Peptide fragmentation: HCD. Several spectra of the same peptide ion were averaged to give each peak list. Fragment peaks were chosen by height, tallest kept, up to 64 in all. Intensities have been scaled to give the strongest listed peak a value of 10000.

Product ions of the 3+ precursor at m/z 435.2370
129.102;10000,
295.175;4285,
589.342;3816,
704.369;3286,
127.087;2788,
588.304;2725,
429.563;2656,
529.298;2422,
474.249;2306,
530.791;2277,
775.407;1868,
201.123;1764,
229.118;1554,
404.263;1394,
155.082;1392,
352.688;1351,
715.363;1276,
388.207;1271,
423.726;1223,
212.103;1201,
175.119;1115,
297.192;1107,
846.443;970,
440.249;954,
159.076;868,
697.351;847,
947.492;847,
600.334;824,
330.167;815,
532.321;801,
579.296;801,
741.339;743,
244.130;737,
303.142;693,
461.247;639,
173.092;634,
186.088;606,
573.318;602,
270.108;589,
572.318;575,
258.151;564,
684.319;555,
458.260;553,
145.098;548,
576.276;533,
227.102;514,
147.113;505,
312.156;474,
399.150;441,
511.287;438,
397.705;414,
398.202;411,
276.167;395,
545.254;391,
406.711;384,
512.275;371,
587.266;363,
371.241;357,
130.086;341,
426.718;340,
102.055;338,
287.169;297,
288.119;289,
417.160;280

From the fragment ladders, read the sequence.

A precursor at m/z 435.2370 with charge 3+ means a neutral mass of 1302.689 Da.

y ions read from the C-terminal end; the starting point is water plus a proton (19.018):
y1 147.113: +128.095 = K
y3 404.263: +257.150 = a gap that fits E + K, or R + T (order open)
y4 532.321: +128.058 = Q
y5 589.342: +57.021 = G
y6 704.369: +115.027 = D
y7 775.407: +71.038 = A
y8 846.443: +71.036 = A
y9 947.492: +101.049 = T
Step from the last y ion to MH+: 356.20 = an unassigned stretch

b series read N-terminus first; origin at a proton (1.007):
b2 244.130: +243.123 = a gap that fits D + K, or R + S (order open)
b4 458.260: +214.130 = a gap that fits L/I + T (order open)
b5 529.298: +71.038 = A
b6 600.334: +71.036 = A
b7 715.363: +115.029 = D

From b 244.130, y 947.492 and the neutral mass: 113.08 = L/I

These steps get as far as [243.123 Da]LTAADGQ[257.150 Da]K, leaving the gaps open. Mass does not tell L from I, so L stands for either.

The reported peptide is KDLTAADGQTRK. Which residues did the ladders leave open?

Gap 243.123 -> KD (243.122)
Gap 257.150 -> TR (257.149)
The whole peptide comes to 1302.689 Da, against 1302.689 measured.

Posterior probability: 99%
Peak assignments: y1-H2O = 129.102, y5++ = 295.175, y5 = 589.342, y6 = 704.369, y11++ = 588.304, p-NH3+++ = 429.563, b5 = 529.298, y9++ = 474.249, y10++ = 530.791, y7 = 775.407, int DL-CO = 201.123, int DL = 229.118, y3 = 404.263, int TA-H2O = 155.082, y6++ = 352.688, b7 = 715.363, y7++ = 388.207, y8++ = 423.726, y8 = 846.443, b4-H2O = 440.249, b7-H2O = 697.351, y9 = 947.492, b6 = 600.334, int DLT = 330.167, y4 = 532.321, b11++ = 579.296, b2 = 244.130, int TA = 173.092, int GQ = 186.088, y5-NH3 = 572.318, y4-NH3++ = 258.151, b4 = 458.260, int TA-CO = 145.098, b2-NH3 = 227.102, y1 = 147.113, int DLT-H2O = 312.156, b5-H2O = 511.287, b5-NH3 = 512.275, y1-NH3 = 130.086